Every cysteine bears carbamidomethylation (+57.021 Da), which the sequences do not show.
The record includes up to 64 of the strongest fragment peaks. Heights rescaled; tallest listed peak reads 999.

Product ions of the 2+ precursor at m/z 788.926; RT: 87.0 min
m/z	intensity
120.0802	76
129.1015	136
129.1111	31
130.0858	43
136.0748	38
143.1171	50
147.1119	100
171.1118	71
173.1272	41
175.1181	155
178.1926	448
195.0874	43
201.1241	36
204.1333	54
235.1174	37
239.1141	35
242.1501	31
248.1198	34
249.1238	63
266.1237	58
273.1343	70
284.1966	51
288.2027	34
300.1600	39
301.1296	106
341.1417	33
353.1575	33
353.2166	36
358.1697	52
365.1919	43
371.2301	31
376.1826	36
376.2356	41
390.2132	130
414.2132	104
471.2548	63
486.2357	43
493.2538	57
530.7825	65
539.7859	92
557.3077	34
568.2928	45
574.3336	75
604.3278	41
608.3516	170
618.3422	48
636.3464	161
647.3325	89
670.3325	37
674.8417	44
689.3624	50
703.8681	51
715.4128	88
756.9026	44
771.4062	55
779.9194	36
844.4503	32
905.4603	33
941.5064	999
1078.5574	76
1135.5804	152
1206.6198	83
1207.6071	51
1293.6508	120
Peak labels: 175.12 (y1 +R); 288.20 (y2 +I); 715.41 (y6); 844.45 (y7 +E); 941.51 (y8 +P); 471.25 (y8^2+); 1078.56 (y9 +H); 539.79 (y9^2+); 1135.58 (y10 +G); 568.29 (y10^2+); 1206.62 (y11 +A); 1293.65 (y12 +S); 647.33 (y12^2+); 703.87 (y13^2+ +L); 171.11 (b2 +GL); 284.20 (b3 +L); 371.23 (b4 +S); 636.35 (b7 +AGH); 414.21 (y7-NH3^2+); 530.78 (y9-H2O^2+); 353.22 (b4-H2O); 618.34 (b7-H2O); 143.12 (a2); 608.35 (a7); 779.92 (p-H2O^2+); 173.13 (int. LS-CO); 195.09 (int. GH); 201.12 (int. LS); 235.12 (int. HP); 242.15 (int. QI); 266.12 (int. AGH); 353.16 (int. SAGH)
Best hit: GLLSAGHPEGEQIIR [99%]
Formula: C68H113N21O22; Calculated monoisotopic mass: 1575.8369 Da; Share of listed intensity explained: 59%; Bond coverage: 10 of 14; From protein: Spectrin beta chain, erythrocytic (SPTB, P11277); Taxon: Homo sapiens; Cleavage: one end was not made by the enzyme

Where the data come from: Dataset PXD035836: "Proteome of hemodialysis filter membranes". In terms of species, the sample is from Homo sapiens. The sample: material: hemodialysis membrane eluate; clinical group: end stage renal disease; treatment: hemodialysis; extract: chaotropic buffer elution; method: Orbitrap Fusion Lumos. The peptides result from digestion with trypsin. Ions fragmented via HCD.